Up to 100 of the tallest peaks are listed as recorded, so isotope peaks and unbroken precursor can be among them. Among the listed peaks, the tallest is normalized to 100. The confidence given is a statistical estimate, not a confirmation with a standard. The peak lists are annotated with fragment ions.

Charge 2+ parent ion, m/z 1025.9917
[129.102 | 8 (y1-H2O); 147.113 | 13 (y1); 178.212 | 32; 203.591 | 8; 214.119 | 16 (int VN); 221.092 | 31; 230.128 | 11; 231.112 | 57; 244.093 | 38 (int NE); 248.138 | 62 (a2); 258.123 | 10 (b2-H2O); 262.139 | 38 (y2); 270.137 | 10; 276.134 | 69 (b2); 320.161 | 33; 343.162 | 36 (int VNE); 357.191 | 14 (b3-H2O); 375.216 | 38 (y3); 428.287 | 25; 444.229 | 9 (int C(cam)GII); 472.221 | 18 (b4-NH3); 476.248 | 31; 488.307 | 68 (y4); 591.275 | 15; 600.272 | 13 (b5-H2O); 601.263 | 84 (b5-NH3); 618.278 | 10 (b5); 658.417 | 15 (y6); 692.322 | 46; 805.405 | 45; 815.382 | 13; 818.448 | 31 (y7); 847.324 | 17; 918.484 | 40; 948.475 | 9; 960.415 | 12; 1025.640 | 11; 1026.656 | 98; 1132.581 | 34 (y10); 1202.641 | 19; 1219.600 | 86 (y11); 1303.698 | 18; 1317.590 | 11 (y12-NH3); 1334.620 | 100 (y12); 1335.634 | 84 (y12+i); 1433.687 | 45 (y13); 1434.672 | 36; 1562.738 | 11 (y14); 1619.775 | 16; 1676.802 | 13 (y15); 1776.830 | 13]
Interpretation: QFVNEVN(deam)SGQEC(cam)GIILDK, probability 99%
Modified residues: deamidation on N7 and carbamidomethylation on C12 | Elemental formula: C87H139N23O32S | Protein: Alanine--tRNA ligase (LOC113501557, A0A7E5WDQ2) | Residues: 516-533 | Taxon: Trichoplusia ni | Measured neutral mass: 2049.969 Da | Residues whose order the peaks leave open: Q1-F2, G9-E11, G13-I14

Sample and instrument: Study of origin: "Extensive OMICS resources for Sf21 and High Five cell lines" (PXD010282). Species listed for the study: Spodoptera frugiperda and Trichoplusia ni. Sample details: strain: High Five; material: cells; extract: tryptic peptides, high pH reversed-phase prefractionated; method: MaxQuant Andromeda peak list, HCD FTMS. The protease used was trypsin. Processing: isotope clusters collapsed and converted to charge 1; other peaks left as measured.